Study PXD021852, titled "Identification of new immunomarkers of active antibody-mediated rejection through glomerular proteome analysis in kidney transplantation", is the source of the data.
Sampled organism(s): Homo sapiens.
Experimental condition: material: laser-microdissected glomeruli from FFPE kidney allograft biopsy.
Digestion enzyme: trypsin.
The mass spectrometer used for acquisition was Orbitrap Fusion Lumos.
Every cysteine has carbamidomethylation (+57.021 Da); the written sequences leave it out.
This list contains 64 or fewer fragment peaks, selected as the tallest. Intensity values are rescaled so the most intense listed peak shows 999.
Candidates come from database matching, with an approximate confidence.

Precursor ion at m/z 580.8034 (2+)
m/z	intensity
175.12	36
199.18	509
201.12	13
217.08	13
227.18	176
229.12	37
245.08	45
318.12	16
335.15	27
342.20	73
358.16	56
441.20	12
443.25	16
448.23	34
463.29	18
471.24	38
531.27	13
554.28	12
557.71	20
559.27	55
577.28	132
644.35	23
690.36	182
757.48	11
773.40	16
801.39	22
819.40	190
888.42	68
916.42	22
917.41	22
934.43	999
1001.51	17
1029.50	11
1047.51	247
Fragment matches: y_1 +R (175.12), y_2 +C (335.15), y_3 +L (448.23), y_4 +T[Formyl] (577.28), y_5 +L (690.36), y_6 +E (819.40), y_7 +D (934.43), y_8 +L (1047.51), b_2 +IL (227.18), b_3 +D (342.20), b_4 +E (471.24), y_2-NH3 (318.12), y_4-H2O (559.27), y_6-H2O (801.39), y_7-H2O (916.42), y_8-H2O (1029.50), a_2 (199.18), a_4 (443.25), internal LD-CO (201.12), internal DE-CO (217.08), internal LD (229.12), internal DE (245.08), internal LDE (358.16)
Best candidate: ILDELT[Formyl]LCR (prob. 0.90)
Modifications: formylation on T6; Mass error: +1.3 ppm; Intensity explained: 93%; Bond coverage: 8 of 8; Observed mass: 1159.592 Da; Residues the ladder does not order: none